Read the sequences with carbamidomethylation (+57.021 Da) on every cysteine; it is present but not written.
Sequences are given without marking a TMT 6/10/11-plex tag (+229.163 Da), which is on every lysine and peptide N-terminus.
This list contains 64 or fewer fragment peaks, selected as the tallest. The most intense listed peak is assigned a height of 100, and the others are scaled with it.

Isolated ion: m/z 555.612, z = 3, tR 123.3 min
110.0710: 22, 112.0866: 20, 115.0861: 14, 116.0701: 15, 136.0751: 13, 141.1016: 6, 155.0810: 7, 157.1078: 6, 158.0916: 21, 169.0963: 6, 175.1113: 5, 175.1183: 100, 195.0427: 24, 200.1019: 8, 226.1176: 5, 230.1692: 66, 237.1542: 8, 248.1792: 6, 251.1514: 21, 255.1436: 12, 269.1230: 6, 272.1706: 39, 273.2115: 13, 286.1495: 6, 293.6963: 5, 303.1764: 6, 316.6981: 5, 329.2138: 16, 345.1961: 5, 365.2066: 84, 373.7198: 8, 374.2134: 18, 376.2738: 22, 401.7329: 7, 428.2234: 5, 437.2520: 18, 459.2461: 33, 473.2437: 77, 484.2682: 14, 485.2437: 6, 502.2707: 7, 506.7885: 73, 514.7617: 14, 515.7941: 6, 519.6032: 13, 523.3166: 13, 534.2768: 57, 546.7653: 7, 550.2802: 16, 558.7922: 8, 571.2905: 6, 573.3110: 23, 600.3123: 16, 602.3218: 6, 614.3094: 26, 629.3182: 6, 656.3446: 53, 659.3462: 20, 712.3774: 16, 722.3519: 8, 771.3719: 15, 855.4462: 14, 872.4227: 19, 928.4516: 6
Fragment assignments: immonium R-NH3 112.0866 | y1-H2O 157.1078 | y1-NH3 158.0916 | y1 175.1183 | whole tag 230.1692 | b2^2 251.1514 | y2-NH3 286.1495 | y2 303.1764 | b1 345.1961 | b4^2 365.2066 | y3 374.2134 | b6^2 473.2437 | b2-NH3 484.2682 | y4-NH3 485.2437 | y4 502.2707 | precursor-CH4SO^3 534.2768 | b7^2 546.7653 | y5 573.3110 | y6-CH4SO 656.3446 | b4-NH3 712.3774 | y7-CH4SO 771.3719 | y8-CH4SO 872.4227 | b6-NH3 928.4516
Match: DRLDTDM(ox)AQAQR 0.99
Formula: C63[13C]4H114N21[15N]O25S
Matched intensity: 53%
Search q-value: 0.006
Protein: AAA+ ATPase domain-containing protein (CHLRE_06g297850v5, A0A2K3DQQ4)
Species: Chlamydomonas reinhardtii

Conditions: Species sampled: Chlamydomonas reinhardtii. Recorded for this sample: method: TMT 6-plex, Q Exactive Plus. Enzyme used for proteolysis: trypsin. The fragments were produced by HCD.